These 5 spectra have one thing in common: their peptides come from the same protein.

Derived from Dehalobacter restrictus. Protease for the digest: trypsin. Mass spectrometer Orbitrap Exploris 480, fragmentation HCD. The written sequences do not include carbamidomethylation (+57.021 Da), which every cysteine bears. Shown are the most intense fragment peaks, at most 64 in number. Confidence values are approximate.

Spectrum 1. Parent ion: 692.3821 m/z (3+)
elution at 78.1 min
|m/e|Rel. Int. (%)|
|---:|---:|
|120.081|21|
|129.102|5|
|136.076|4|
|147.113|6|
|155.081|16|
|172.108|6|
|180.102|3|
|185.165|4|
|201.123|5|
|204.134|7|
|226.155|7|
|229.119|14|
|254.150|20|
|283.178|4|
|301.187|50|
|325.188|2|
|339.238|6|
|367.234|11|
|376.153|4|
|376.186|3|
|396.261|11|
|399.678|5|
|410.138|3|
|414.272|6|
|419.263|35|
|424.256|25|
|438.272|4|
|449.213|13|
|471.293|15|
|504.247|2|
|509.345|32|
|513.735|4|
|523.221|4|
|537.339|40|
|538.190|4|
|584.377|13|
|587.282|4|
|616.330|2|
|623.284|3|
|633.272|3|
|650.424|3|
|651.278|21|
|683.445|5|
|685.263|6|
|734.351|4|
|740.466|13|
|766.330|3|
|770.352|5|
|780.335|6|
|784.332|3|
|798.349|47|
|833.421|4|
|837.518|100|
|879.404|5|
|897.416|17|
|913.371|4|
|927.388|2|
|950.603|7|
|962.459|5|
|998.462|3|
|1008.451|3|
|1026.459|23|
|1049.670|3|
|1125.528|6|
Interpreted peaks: y1+ at 147.113, y2+ at 204.134, y3+ at 301.187, y4+ at 414.272, y5+ at 471.293, y6+ at 584.377, y7+ at 683.445, y8+ at 740.466, y9+ at 837.518, y9++ at 419.263, y10+ at 950.603, y11+ at 1049.670, b3+ at 376.153, b4+ at 523.221, b6+ at 651.278, b7+ at 798.349, b8+ at 897.416, b9+ at 1026.459, b10+ at 1125.528, y1-H2O+ at 129.102, y3-H2O+ at 283.178, y4-H2O+ at 396.261, b6-CH4SO+ at 587.282, b6-H2O+ at 633.272, b7-CH4SO+ at 734.351, b7-H2O+ at 780.335, b8-CH4SO+ at 833.421, b8-H2O+ at 879.404, b9-CH4SO+ at 962.459, b9-H2O+ at 1008.451, a6+ at 623.284, a7+ at 770.352, a9+ at 998.462, int PG at 155.081, int VE-CO at 201.123, int VE at 229.119, int PGV at 254.150, int GLPG at 325.188, int VIPG at 367.234, int FVE at 376.186, int M[+15.9949]DF at 410.138, int PGVLG at 424.256, int PGVLGL at 537.339, imm F at 120.081
Putative IDs:
1. IM[+15.9949]DFGAFVEVIPGVLGLPGK | 98%

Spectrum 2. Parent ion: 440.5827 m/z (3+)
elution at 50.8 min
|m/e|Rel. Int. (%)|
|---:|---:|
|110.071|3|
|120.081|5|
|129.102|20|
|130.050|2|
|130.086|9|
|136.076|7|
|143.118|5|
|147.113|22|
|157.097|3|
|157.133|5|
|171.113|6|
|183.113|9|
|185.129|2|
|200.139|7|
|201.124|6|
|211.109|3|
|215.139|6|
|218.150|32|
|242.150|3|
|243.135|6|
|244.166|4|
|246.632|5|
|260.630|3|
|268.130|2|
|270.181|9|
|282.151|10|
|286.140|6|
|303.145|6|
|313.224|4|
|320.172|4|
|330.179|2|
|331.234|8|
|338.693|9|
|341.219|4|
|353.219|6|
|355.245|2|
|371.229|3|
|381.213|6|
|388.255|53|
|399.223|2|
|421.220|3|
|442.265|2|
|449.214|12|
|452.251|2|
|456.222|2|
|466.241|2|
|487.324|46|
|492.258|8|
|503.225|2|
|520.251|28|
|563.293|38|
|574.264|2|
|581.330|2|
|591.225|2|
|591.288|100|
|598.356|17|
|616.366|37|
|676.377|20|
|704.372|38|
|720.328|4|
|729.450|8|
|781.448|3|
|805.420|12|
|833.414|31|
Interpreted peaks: y1+ at 147.113, y2+ at 218.150, y3+ at 331.234, y4+ at 388.255, y5+ at 487.324, y5++ at 244.166, y6+ at 616.366, y7+ at 729.450, b2+ at 320.172, b3+ at 449.214, b4+ at 520.251, b4++ at 260.630, b5+ at 591.288, b6+ at 704.372, b7+ at 833.414, y1-H2O+ at 129.102, y1-NH3+ at 130.086, y2-H2O+ at 200.139, y2-NH3+ at 201.124, y3-H2O+ at 313.224, y4-NH3+ at 371.229, y6-H2O+ at 598.356, b2-NH3+ at 303.145, b4-NH3+ at 503.225, b5-NH3+ at 574.264, a3+ at 421.220, a4+ at 492.258, a5+ at 563.293, a6+ at 676.377, a7+ at 805.420, int GL-CO at 143.118, int VG at 157.097, int AL-CO at 157.133, int GL at 171.113, int AL at 185.129, int LE-CO at 215.139, int GLA at 242.150, int LE at 243.135, int EVG-H2O at 268.130, int VGL at 270.181, int EVG at 286.140, int VGLA at 341.219, int LEVG at 399.223, imm Y at 136.076
Putative IDs:
1. YREAALEVGLAK | 99%

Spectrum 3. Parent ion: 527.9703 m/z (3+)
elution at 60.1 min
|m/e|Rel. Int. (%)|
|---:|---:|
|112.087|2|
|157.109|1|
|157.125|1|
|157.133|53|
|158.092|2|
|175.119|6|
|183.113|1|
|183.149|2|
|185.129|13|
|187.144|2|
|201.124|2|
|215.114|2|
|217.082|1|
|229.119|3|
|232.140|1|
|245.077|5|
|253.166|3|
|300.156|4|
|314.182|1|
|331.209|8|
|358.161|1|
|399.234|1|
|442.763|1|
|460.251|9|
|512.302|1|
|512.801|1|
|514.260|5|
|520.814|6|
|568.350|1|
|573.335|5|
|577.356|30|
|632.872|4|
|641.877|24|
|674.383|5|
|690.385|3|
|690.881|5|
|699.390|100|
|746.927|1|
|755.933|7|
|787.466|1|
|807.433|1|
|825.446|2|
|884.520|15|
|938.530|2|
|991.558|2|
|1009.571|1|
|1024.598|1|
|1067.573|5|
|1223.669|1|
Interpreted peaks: y1+ at 175.119, y2+ at 232.140, y3+ at 331.209, y4+ at 460.251, y5+ at 573.335, y6+ at 674.383, y7+ at 787.466, y8+ at 884.520, y8++ at 442.763, y9++ at 520.814, y10++ at 577.356, y11++ at 641.877, y12++ at 699.390, y13++ at 755.933, b2+ at 185.129, b3+ at 300.156, b9+ at 1009.571, y1-H2O+ at 157.109, y1-NH3+ at 158.092, y2-NH3+ at 215.114, y3-NH3+ at 314.182, y9-NH3++ at 512.302, y10-H2O++ at 568.350, y11-H2O++ at 632.872, y12-H2O++ at 690.385, y12-NH3++ at 690.881, y13-H2O++ at 746.927, b9-H2O+ at 991.558, a2+ at 157.133, int LD-CO at 201.124, int DE-CO at 217.082, int LD at 229.119, int DE at 245.077, int LDE at 358.161, int EIR at 399.234, int DEIR at 514.260, imm R-NH3 at 112.087, y9-NH3++ iso1 at 512.801
Putative IDs:
1. ALDEIRPITIEVGR | 99%

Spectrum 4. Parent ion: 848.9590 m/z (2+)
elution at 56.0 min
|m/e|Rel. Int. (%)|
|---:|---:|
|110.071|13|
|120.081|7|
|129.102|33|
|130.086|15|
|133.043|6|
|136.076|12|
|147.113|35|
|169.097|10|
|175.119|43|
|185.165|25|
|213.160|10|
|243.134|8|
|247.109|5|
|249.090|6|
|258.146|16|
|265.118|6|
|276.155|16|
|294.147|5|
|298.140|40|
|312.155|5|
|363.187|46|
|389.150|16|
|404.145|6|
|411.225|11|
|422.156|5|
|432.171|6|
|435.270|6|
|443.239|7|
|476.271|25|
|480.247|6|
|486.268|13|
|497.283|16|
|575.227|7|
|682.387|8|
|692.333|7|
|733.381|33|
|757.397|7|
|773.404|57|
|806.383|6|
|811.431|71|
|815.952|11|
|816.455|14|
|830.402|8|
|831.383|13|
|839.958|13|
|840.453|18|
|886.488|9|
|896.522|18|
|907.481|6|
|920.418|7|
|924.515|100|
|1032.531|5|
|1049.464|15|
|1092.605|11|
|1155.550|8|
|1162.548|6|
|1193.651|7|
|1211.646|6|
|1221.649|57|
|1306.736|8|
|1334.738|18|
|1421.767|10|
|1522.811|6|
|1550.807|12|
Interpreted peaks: y1+ at 147.113, y2+ at 276.155, y3+ at 363.187, y4+ at 476.271, y7+ at 773.404, y8+ at 886.488, y11+ at 1211.646, b4+ at 486.268, b6+ at 682.387, b7+ at 811.431, b8+ at 924.515, b10+ at 1092.605, b11+ at 1221.649, b12+ at 1334.738, b13+ at 1421.767, b14+ at 1550.807, y1-H2O+ at 129.102, y1-NH3+ at 130.086, y2-H2O+ at 258.146, y11-H2O+ at 1193.651, y14-H2O+ at 1522.811, b8-NH3+ at 907.481, a8+ at 896.522, a12+ at 1306.736, precursor-H2O++ at 839.958, precursor-NH3++ at 840.453, int PA at 169.097, int EI at 243.134, int PAE at 298.140, int EIPA at 411.225
Putative IDs:
1. REVTPVEIPAEISEK | 99%

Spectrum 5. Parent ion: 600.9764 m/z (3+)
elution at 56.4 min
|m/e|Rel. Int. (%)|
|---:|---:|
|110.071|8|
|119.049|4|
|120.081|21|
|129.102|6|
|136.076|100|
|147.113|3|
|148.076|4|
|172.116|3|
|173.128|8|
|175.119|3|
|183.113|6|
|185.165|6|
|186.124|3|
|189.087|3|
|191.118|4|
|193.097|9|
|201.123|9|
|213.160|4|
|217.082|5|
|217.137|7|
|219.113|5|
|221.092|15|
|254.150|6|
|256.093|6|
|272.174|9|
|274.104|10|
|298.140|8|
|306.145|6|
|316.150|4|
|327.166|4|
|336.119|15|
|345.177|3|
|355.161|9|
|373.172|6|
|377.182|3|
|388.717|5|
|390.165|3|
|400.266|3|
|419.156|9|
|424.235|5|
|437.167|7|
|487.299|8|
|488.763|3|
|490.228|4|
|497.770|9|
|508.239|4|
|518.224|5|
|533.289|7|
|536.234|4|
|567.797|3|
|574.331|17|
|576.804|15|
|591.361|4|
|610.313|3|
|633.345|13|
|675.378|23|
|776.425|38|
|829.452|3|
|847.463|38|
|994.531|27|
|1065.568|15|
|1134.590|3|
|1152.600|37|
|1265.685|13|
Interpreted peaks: y1+ at 175.119, y2+ at 272.174, y3+ at 400.266, y4+ at 487.299, y5+ at 574.331, y6+ at 675.378, y7+ at 776.425, y7++ at 388.717, y8+ at 847.463, y8++ at 424.235, y9+ at 994.531, y9++ at 497.770, y10+ at 1065.568, y10++ at 533.289, y11+ at 1152.600, y11++ at 576.804, y12+ at 1265.685, y12++ at 633.345, b2+ at 221.092, b3+ at 336.119, b4+ at 437.167, b5+ at 536.234, y8-H2O+ at 829.452, y9-H2O++ at 488.763, y11-H2O+ at 1134.590, y11-H2O++ at 567.797, b4-H2O+ at 419.156, b5-H2O+ at 518.224, a2+ at 193.097, a5+ at 508.239, int TV-CO at 173.128, int TV-H2O at 183.113, int VI-CO at 185.165, int TS at 189.087, int AF-CO at 191.118, int TV at 201.123, int VI at 213.160, int DT at 217.082, int AF at 219.113, int GDT-H2O at 256.093, int GDT at 274.104, int DTV-H2O at 298.140, int SAF at 306.145, int DTV at 316.150, int GDTV at 373.172, int SAFA at 377.182, imm F at 120.081, imm Y at 136.076
Putative IDs:
1. YGDTVISAFATTSSKPR | 99%

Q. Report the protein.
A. Polyribonucleotide nucleotidyltransferase (pnp, A0A857DHG3).

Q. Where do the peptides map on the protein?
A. YGDTVISAFATTSSKPR (36-52), YREAALEVGLAK (223-234), REVTPVEIPAEISEK (237-251), ALDEIRPITIEVGR (325-338), IMDFGAFVEVIPGVLGLPGK (637-656).

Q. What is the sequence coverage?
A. 78 of 712 residues (11%).